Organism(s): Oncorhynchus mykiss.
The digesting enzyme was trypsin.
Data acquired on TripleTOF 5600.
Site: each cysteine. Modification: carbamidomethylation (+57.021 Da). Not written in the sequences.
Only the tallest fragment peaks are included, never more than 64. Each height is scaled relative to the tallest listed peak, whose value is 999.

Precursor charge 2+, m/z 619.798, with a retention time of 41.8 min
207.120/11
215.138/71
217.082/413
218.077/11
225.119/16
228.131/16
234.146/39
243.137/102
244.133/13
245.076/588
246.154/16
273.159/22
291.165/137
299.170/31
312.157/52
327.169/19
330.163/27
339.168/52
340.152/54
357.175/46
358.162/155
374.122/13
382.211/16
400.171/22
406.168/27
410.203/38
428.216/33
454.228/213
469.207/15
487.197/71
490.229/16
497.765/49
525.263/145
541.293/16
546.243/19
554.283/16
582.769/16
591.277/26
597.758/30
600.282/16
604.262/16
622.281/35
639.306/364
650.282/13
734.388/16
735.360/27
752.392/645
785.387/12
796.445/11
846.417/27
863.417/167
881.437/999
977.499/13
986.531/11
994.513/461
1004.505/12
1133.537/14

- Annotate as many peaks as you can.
  217.08 (a2); 234.15 (y2); 245.08 (b2); 273.16 (y3-H2O); 291.17 (y3); 299.17 (int LNA); 330.16 (a3); 340.15 (b3-H2O); 357.18 (int ELN); 358.16 (b3); 406.17 (int NAYG); 454.23 (y4); 487.20 (b4); 497.77 (y9^2); 525.26 (y5); 600.28 (b5); 622.28 (y6-NH3); 639.31 (y6); 734.39 (y7-H2O); 735.36 (y7-NH3); 752.39 (y7); 863.42 (y8-H2O); 881.44 (y8); 977.50 (y9-NH3); 994.51 (y9)

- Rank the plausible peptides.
  DEIELNAYGSK (prob. 0.99)

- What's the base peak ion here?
  m/z 881.437 is y8: the last 8 residues (ELNAYGSK), charge 1+.

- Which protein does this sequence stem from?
  Collagen alpha-3(VI) chain (A0A8C7TCD5), residues 497 to 507; the same sequence is also encoded elsewhere (other genes: 1).